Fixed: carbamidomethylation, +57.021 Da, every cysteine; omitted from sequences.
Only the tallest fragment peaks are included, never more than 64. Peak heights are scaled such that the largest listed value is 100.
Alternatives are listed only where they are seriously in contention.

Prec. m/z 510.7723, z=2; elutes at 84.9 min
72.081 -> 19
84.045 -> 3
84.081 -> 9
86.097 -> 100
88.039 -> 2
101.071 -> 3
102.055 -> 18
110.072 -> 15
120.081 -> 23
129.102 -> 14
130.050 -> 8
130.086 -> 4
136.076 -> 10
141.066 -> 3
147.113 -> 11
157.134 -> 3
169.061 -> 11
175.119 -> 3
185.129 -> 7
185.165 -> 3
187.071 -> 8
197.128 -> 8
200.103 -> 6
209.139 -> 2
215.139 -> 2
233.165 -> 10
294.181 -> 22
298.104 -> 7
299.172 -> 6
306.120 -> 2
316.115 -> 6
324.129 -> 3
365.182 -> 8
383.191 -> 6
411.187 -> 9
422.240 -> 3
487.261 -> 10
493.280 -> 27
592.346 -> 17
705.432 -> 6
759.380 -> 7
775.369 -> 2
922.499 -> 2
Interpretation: EGELVAQFK - 99%
Elemental formula: C46H73N11O15 | Calculated mass: 1019.5288 Da | Bonds covered: 7 of 8 | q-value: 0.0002 | From protein: Peptidase M24 domain-containing protein (CELE_W08E12.7, Q9N5B3) | Organism: Caenorhabditis elegans | Neutral mass: 1019.530 Da | Residues the ladder does not order: E1-G2
Annotated peaks:
immonium L/I: 86.097
y(4): 493.280
immonium F: 120.081
y(2): 294.181
immonium V: 72.081
a(1): 102.055
y(5): 592.346
y(1)-H2O: 129.102
y(1): 147.113
b(2)-H2O: 169.061
immonium K-NH3: 84.081
b(4)-H2O: 411.187
b(2): 187.071
b(3)-H2O: 298.104
int. AQ: 200.103
int. VAQ: 299.172
y(6): 705.432
b(3): 316.115
y(1)-NH3: 130.086
immonium E-H2O: 84.045
immonium Q: 101.071
y(3): 422.240

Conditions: Origin (species): Caenorhabditis elegans. The study asks how C. elegans encodes a learned salt concentration, and seeks neuronal targets of the kinase PKC-1. Neuron-specific proteins were biotinylated by pan-neuronal TurboID and enriched with streptavidin. Total and phosphopeptide profiles were then compared between pkc-1 loss-of-function mutants and worms expressing gain-of-function pkc-1 pan-neuronally, in triplicate. Sample details: material: whole animals, neuronal proteins labelled by TurboID; genotype: pkc-1(nj3) loss of function; pan-neuronal TurboID; time: young adult; extract: streptavidin-enriched proteins, total peptides. Proteins were digested with trypsin. Fragmentation by HCD; spectra measured on Q Exactive HF.